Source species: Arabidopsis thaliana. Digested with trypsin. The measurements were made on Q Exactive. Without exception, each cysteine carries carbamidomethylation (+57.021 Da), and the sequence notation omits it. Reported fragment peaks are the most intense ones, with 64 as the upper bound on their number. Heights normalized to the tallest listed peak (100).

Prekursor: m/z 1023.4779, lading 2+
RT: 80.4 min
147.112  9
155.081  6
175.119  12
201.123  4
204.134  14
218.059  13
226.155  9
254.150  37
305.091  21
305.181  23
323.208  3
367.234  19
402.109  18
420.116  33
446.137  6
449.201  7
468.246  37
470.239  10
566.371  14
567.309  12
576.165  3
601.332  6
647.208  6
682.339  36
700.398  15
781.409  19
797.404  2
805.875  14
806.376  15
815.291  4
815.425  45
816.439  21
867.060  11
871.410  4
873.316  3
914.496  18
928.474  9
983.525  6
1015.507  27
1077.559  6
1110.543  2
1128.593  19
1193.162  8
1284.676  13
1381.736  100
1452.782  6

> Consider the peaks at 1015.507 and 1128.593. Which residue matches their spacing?
The separation is 113.086, consistent with leucine or isoleucine (L/I) at residue mass 113.084.

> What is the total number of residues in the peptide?
Residues: 20.

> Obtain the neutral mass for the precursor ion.
Taking the proton mass 1.00728 off the m/z and then multiplying by 2 gives 2044.941 Da.

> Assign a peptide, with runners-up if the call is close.
CGSDSSAPGVLSFVDVYTGK - 99%

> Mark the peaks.
147.112 y1 | 155.081 int(PG) | 201.123 int(LS) | 204.134 y2 | 218.059 b2 | 254.150 int(PGV) | 305.091 b3 | 305.181 y3 | 367.234 int(PGVL) | 402.109 b4-H2O | 420.116 b4 | 449.201 int(SFVD) | 468.246 y4 | 567.309 y5 | 576.165 b6-H2O | 601.332 int(PGVLSF) | 647.208 b7-H2O | 682.339 y6 | 781.409 y7 | 928.474 y8 | 1015.507 y9 | 1128.593 y10 | 1284.676 y12 | 1381.736 y13 | 1452.782 y14